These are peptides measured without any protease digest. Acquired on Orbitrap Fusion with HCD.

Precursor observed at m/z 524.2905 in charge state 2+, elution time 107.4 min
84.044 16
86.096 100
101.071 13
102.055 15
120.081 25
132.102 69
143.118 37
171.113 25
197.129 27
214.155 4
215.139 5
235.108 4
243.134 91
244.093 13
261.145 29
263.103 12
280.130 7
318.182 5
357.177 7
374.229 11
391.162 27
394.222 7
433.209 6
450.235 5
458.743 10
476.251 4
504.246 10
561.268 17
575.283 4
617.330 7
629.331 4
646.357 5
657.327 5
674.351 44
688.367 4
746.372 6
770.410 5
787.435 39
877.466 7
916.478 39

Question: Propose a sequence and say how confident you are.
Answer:
- AVFDQIIEL, secure, 99%

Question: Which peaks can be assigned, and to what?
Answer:
132.10 → y1
261.15 → y2
374.23 → y3
877.47 → y7
171.11 → b2
318.18 → b3
433.21 → b4
561.27 → b5
674.35 → b6
787.44 → b7
916.48 → b8
243.13 → y2-H2O
657.33 → b6-NH3
770.41 → b7-NH3
143.12 → a2
646.36 → a6
235.11 → internal-FD-CO
244.09 → internal-DQ
263.10 → internal-FD
357.18 → internal-DQI
391.16 → internal-FDQ
504.25 → internal-FDQI
84.04 → Imm-E-H2O
86.10 → Imm-L/I
101.07 → Imm-Q
102.06 → Imm-E
120.08 → Imm-F

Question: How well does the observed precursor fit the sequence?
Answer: m/z calculated: 524.2897. Resulting error: +1.6 ppm.

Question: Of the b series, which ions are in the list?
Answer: b2, b3, b4, b5, b6, b7 and b8.

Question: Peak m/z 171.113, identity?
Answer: m/z 171.113 = b2; the first 2 residues (AV), charge 1+.